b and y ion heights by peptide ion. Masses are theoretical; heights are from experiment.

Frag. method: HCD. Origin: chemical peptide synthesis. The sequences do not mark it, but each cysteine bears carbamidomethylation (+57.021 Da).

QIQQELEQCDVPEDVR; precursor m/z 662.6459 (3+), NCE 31
175.119 = 6176 y1, 195.111 = 30 y3(2+), 242.150 = 702 b2, 274.187 = 6899 y2, 308.158 = 2201 y5(2+), 370.208 = 1589 b3, 389.214 = 1038 y3, 495.221 = 320 y8(2+), 498.267 = 619 b4, 518.257 = 413 y4,
559.251 = 334 y9(2+), 615.310 = 9999 y5, 627.310 = 2092 b5, 740.394 = 807 b6, 829.405 = 2229 y7, 989.436 = 1155 y8, 1117.494 = 99 y9, 1157.526 = 216 b9, 1246.537 = 92 y10, 1272.552 = 271 b10

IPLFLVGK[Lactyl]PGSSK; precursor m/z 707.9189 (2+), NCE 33
147.113 = 859 y1, 211.144 = 5073 b2, 234.145 = 557 y2, 321.177 = 292 y3, 324.228 = 1362 b3, 378.198 = 182 y4, 416.232 = 145 y8(2+), 471.297 = 3335 b4, 475.251 = 9999 y5, 584.381 = 319 b5,
651.377 = 970 y12(2+), 675.367 = 1323 y6, 683.449 = 214 b6, 732.389 = 4653 y7, 831.457 = 4589 y8, 940.587 = 204 b8, 944.541 = 3452 y9, 1091.609 = 4006 y10, 1204.694 = 1688 y11, 1301.746 = 528 y12

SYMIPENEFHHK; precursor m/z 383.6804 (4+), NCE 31
147.113 = 5517 y1, 211.119 = 242 y3(2+), 251.103 = 9999 b2, 284.172 = 2695 y2, 284.653 = 128 y4(2+), 346.498 = 1626 y8(3+), 349.174 = 285 y5(2+), 382.143 = 4807 b3, 406.196 = 1714 y6(2+), 421.231 = 2292 y3,
470.717 = 1627 y7(2+), 495.227 = 697 b4, 519.244 = 7211 y8(2+), 568.299 = 1380 y4, 592.280 = 393 b5, 697.342 = 503 y5, 811.385 = 1463 y6, 940.427 = 482 y7, 1037.480 = 83 y8

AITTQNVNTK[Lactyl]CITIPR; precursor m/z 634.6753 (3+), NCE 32
175.119 = 9999 y1, 185.128 = 3152 b2, 272.172 = 7167 y2, 286.176 = 536 b3, 300.197 = 1070 y5(2+), 385.256 = 1660 y3, 486.303 = 6933 y4, 530.795 = 348 y8(2+), 572.304 = 229 b10(2+), 599.388 = 2461 y5,
629.325 = 1878 b6, 708.861 = 203 b12(2+), 728.394 = 1827 b7, 943.484 = 229 b9

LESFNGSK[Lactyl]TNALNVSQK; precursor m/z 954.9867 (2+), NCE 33
147.113 = 2788 y1, 243.134 = 5248 b2, 275.171 = 1016 y2, 330.166 = 3093 b3, 362.203 = 9999 y3, 461.272 = 3405 y4, 575.315 = 6523 y5, 688.399 = 3867 y6, 759.436 = 3176 y7, 873.479 = 3833 y8,
974.527 = 7719 y9, 1174.643 = 3405 y10, 1261.675 = 1918 y11, 1318.696 = 5576 y12, 1432.739 = 3051 y13, 1666.839 = 792 y15

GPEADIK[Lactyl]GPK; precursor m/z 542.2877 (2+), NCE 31
147.113 = 2347 y1, 155.081 = 9999 b2, 244.166 = 1407 y2, 284.124 = 3027 b3, 301.187 = 3781 y3, 307.697 = 183 y5(2+), 355.161 = 803 b4, 392.198 = 23 b7(2+), 400.729 = 109 y7(2+), 469.235 = 106 b9(2+),
470.188 = 455 b5, 501.303 = 2046 y4, 513.777 = 3989 y9(2+), 614.387 = 1647 y5, 729.414 = 4355 y6, 800.451 = 7074 y7, 840.410 = 21 b8, 929.494 = 6420 y8, 937.463 = 147 b9